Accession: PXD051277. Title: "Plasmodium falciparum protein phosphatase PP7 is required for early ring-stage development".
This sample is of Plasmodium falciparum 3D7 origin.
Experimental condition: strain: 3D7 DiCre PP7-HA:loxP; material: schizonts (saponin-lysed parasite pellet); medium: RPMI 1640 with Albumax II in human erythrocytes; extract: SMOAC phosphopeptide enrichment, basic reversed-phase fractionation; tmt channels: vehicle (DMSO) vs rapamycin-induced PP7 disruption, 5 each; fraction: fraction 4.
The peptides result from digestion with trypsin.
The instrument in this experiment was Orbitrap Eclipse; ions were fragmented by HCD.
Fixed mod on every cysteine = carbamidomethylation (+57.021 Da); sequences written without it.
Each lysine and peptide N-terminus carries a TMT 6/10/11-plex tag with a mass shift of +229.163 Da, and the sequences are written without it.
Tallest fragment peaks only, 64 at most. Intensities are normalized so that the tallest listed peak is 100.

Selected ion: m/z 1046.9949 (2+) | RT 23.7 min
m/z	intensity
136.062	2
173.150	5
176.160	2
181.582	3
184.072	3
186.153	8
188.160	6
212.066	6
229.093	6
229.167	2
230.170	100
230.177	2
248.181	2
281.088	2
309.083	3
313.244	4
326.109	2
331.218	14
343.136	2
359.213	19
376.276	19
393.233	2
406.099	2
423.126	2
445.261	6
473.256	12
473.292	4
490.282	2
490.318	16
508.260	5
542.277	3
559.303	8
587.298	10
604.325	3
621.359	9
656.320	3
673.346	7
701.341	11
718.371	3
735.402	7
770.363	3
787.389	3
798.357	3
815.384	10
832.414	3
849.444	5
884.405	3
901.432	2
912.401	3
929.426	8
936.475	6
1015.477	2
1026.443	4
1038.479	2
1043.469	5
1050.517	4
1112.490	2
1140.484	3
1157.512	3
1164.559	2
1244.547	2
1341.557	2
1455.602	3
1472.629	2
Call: ENNNNNNNSNNMNK
Estimated probability: 99%
Chemical formula: C75[13C]8H135N27[15N]2O32S
Theoretical neutral mass: 2091.9758 Da
Mass error: -0.3 ppm
Matched intensity: 80%
Bonds covered: 13 of 13
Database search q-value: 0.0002
Source protein: Uncharacterized protein (PF3D7_1014900, Q8IJP6)
Residues: 1804-1817
Species: Plasmodium falciparum
Precursor neutral mass: 2091.975 Da
Explained peaks:
tag ion	230.17
b1	359.21
y1	376.28
y2	490.32
a1	331.22
b2	473.26
b4	701.34
b5	815.38
b3	587.30
y3	621.36
a3	559.30
b6	929.43
a4	673.35
y4	735.40
int. NN	229.09
y6	936.48
a2	445.26
b7	1043.47
y5	849.44
b7-NH3	1026.44
y7	1050.52
y2-NH3	473.29
b5-NH3	798.36
b8-NH3	1140.48
a5	787.39
y4-NH3	718.37
b8	1157.51
b6-NH3	912.40
b11-NH3	1455.60
y5-NH3	832.41
a6	901.43
p-NH3²⁺	1038.48
int. NNN	343.14
b9	1244.55
b10-NH3	1341.56
b11	1472.63
a7	1015.48
y8	1164.56